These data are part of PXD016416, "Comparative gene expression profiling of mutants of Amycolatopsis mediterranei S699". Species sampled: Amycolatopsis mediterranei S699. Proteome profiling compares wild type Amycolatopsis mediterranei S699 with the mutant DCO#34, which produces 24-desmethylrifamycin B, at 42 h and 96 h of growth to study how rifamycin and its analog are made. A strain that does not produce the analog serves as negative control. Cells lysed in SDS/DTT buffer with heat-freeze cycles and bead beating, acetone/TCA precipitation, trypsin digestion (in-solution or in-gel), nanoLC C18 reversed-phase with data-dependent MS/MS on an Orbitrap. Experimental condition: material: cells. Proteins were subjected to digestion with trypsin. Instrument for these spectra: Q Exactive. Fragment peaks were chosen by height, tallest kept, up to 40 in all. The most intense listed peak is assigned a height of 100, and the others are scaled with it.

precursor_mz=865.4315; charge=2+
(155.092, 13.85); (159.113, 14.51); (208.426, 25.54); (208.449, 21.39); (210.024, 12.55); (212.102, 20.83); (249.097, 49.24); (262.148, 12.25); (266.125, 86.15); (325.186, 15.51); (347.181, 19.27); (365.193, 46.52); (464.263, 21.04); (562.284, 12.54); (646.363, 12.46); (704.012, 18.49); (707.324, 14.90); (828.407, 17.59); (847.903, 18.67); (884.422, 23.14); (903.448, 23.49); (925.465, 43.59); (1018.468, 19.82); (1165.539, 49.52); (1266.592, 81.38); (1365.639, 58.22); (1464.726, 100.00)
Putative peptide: HQVVTFDAADLAAESR, almost certain
Modified residues: none | Formula: C74H116N22O26 | Monoisotopic mass: 1728.8431 Da | Precursor error: +3.1 ppm | Matched intensity: 68% | Protein's organism: Amycolatopsis mediterranei | Neutral mass: 1728.848 Da
Ion assignments: y2 = 262.148, y6 = 646.363, y9 = 903.448, y10 = 1018.468, y11 = 1165.539, y12 = 1266.592, y13 = 1365.639, y14 = 1464.726, b2 = 266.125, b3 = 365.193, b4 = 464.263, b2-NH3 = 249.097, b3-H2O = 347.181